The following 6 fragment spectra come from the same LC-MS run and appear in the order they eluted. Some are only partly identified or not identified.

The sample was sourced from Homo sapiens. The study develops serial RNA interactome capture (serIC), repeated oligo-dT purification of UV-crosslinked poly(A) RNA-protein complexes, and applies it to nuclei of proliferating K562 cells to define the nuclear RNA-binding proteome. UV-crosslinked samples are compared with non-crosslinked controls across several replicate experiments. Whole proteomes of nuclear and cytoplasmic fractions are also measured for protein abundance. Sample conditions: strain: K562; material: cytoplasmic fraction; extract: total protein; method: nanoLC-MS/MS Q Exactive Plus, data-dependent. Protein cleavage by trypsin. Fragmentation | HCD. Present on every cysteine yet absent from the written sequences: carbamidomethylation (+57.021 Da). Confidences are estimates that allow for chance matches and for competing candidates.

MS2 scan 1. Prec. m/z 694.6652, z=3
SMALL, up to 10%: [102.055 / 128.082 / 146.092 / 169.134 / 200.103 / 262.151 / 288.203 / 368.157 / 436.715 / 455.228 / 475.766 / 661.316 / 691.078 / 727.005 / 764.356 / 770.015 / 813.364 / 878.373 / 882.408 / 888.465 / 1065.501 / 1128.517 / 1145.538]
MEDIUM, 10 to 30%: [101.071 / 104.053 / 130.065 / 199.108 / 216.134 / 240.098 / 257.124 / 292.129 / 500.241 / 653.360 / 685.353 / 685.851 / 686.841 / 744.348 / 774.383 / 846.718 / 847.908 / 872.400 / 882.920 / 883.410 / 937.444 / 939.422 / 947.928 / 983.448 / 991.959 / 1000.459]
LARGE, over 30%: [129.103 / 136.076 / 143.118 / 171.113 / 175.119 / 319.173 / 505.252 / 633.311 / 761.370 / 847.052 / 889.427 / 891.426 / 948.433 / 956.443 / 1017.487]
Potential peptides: {"VAMSKEQYQQQQQWGSR": 0.99}
Theoretical neutral mass: 2080.9749 Da | From protein: Heterogeneous nuclear ribonucleoprotein D0 (HNRNPD, Q14103) | Organism: Homo sapiens | Observed mass: 2080.974 Da
Peak assignments: 175.119: y1; 262.151: y2; 319.173: y3; 505.252: y4; 633.311: y5; 761.370: y6; 889.427: y7; 1017.487: y8; 1145.538: y9; 956.443: y15++; 991.959: y16++; 171.113: b2; 774.383: b7; 937.444: b8; 1065.501: b9; 661.316: b11++; 882.408: b14++; 744.348: y6-NH3; 872.400: y7-NH3; 1000.459: y8-NH3; 500.241: y8-H2O++; 1128.517: y9-NH3; 947.928: y15-NH3++; 983.448: y16-NH3++; 143.118: a2; 216.134: internal-SK; 257.124: internal-QQ; 292.129: internal-QY; 101.071: imm. Q; 102.055: imm. E; 104.053: imm. M; 136.076: imm. Y; 948.433: y15-NH3++ isotope

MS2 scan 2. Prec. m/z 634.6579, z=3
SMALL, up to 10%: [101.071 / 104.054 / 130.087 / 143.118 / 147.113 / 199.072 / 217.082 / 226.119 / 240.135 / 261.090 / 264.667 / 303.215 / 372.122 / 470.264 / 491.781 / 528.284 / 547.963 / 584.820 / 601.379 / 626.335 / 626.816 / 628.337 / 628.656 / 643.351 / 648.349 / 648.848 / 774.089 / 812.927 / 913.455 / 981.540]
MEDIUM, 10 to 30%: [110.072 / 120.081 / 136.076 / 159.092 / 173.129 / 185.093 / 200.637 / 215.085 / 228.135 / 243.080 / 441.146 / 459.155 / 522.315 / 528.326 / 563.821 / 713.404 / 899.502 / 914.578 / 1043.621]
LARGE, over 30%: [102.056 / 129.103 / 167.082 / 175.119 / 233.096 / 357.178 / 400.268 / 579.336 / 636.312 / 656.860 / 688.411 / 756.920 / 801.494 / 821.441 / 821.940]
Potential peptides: {"EMESIWNLQKQDPKR": 0.98}
Theoretical neutral mass: 1900.9465 Da | From protein: FMR1-interacting protein NUFIP2 (NUFIP2, Q7Z417) | Organism: Homo sapiens | Observed mass: 1900.952 Da
Peak assignments: 175.119: y1; 303.215: y2; 400.268: y3; 200.637: y3++; 643.351: y5; 899.502: y7; 563.821: y9++; 656.860: y10++; 713.404: y11++; 756.920: y12++; 821.441: y13++; 547.963: y13+++; 261.090: b2; 648.349: y10-NH3++; 812.927: y13-NH3++; 243.080: b2-H2O; 372.122: b3-H2O; 459.155: b4-H2O; 102.056: a1; 233.096: a2; 628.656: p-H2O+++; 199.072: internal-ES-H2O; 217.082: internal-ES; 228.135: internal-NL; 101.071: imm. Q; 104.054: imm. M; 159.092: imm. W; 648.848: y10-NH3++ isotope; 821.940: y13++ isotope

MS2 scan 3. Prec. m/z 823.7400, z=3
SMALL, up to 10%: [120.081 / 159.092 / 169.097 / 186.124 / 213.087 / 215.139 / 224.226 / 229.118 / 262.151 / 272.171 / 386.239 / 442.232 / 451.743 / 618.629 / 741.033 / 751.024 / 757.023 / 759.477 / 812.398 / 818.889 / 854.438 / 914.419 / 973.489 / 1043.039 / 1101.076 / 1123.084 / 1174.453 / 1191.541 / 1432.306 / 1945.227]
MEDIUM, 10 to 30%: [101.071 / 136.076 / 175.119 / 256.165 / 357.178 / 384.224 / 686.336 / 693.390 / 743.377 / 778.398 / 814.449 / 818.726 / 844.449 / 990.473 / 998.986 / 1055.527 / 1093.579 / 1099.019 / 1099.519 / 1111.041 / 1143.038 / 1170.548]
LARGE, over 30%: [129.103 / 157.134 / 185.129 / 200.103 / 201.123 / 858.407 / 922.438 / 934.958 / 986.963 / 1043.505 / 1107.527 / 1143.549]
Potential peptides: {"LAAQLEQCALQDRESAGEGLGPR": 0.90}
Theoretical neutral mass: 2468.2078 Da | From protein: Proline/serine-rich coiled-coil protein 1 (PSRC1, Q6PGN9) | Organism: Homo sapiens | Observed mass: 2468.198 Da
Peak assignments: 175.119: y1; 272.171: y2; 686.336: y13++; 778.398: y15++; 858.407: y16++; 922.438: y17++; 986.963: y18++; 1043.505: y19++; 1107.527: y20++; 1143.038: y21++; 185.129: b2; 256.165: b3; 384.224: b4; 1099.519: b21++; 1099.019: y20-NH3++; 157.134: a2; 200.103: internal-AQ; 357.178: internal-LQD; 442.232: internal-AQLE; 101.071: imm. Q; 1143.549: y21++ isotope

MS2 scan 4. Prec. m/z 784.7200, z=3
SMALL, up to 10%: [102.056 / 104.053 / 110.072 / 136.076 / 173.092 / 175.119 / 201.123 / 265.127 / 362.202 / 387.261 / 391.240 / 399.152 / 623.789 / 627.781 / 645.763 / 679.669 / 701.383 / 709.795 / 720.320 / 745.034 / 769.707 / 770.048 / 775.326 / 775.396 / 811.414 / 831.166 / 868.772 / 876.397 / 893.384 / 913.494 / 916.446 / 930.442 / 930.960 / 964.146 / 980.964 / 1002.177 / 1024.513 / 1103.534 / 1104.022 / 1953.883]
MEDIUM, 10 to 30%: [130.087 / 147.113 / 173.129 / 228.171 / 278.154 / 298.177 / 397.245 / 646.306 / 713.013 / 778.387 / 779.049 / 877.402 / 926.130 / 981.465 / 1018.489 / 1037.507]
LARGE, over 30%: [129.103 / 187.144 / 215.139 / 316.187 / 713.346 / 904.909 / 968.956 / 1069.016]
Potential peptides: {"TITVKGAIENCCRAEQEIMK via the M+1 peak": 0.90}
Theoretical neutral mass: 2350.1443 Da | From protein: Insulin-like growth factor 2 mRNA-binding protein 1 (IGF2BP1, Q9NZI8) | Organism: Homo sapiens | Observed mass: 2351.138 Da (M+1 peak)
Peak assignments: 147.113: y1; 278.154: y2; 391.240: y3; 876.397: y14++; 904.909: y15++; 968.956: y16++; 1018.489: y17++; 1069.016: y18++; 713.013: y18+++; 215.139: b2; 316.187: b3; 916.446: b16++; 980.964: b17++; 1037.507: b18++; 129.103: y1-H2O; 130.087: y1-NH3; 775.326: y12-H2O++; 298.177: b3-H2O; 397.245: b4-H2O; 187.144: a2; 778.387: p-H2O+++; 173.129: internal-TV-CO; 201.123: internal-TV; 228.171: internal-VK; 102.056: imm. E; 104.053: imm. M; 713.346: y18+++ isotope; 981.465: b17++ isotope

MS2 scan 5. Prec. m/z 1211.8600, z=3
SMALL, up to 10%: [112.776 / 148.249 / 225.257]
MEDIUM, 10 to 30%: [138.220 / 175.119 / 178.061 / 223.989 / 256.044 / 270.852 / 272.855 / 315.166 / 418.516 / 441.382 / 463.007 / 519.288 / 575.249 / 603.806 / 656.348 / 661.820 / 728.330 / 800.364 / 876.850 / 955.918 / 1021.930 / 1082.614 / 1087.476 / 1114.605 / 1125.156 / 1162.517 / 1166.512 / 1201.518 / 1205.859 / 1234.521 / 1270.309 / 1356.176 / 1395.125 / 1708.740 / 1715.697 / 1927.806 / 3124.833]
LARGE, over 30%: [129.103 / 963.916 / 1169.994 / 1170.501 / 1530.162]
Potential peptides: {"MEKGEPYMSIQ[Deamidated]PAEDPDDYDDGFSMKHTATAR": 0.60, "MEKGEPYMSIQPAEDPDDYDDGFSMKHTATAR via the M+1 peak": 0.30}
The 1 Da shift has two readings: isotope or deamidation.
From protein: SWI/SNF-related matrix-associated actin-dependent regulator of chromatin subfamily E member 1 (SMARCE1, Q969G3) | Organism: Homo sapiens | Observed mass: 3632.558 Da
Peak assignments for the first candidate: 175.119: y1; 519.288: y5; 656.348: y6; 603.806: y11++; 800.364: y14++; 963.916: y17++; 1169.994: y21++; 1234.521: y22++; 1530.162: y27++; 1125.156: y30+++; 575.249: b5; 1166.512: b10; 1205.859: p-H2O+++; 315.166: internal-EKG; 1170.501: y21++ isotope

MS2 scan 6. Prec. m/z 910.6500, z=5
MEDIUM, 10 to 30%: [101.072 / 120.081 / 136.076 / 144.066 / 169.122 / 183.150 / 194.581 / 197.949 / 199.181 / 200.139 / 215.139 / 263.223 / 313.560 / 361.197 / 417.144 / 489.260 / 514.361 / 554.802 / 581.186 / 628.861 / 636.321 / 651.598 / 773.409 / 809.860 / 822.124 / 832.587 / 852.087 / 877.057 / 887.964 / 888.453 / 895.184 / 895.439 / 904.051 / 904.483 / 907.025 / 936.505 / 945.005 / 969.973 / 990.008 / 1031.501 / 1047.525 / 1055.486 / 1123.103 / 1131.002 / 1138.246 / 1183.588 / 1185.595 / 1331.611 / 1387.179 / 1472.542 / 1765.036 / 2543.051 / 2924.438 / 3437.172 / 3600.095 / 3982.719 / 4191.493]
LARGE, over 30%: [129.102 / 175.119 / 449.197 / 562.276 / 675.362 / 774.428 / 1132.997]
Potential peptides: {"SEMTPEELQKREEEEFNTGPLSVLTQ[Deamidated]SVKNNTQVLINCR": 0.30, "SEMTPEELQKREEEEFN[Deamidated]TGPLSVLTQSVKNNTQVLINCR": 0.05, "SEMTPEELQKREEEEFNTGPLSVLTQSVKN[Deamidated]NTQVLINCR": 0.05, "SEMTPEELQKREEEEFNTGPLSVLTQSVKNN[Deamidated]TQVLINCR": 0.05}
The doubt is over which residue is modified.
Observed mass: 4548.214 Da
Peak assignments for the first candidate: 175.119: y1; 449.197: y3; 562.276: y4; 675.362: y5; 774.428: y6; 773.409: y13++; 888.453: y15++; 945.005: y16++; 1132.997: b19++; 101.072: imm. Q; 120.081: imm. F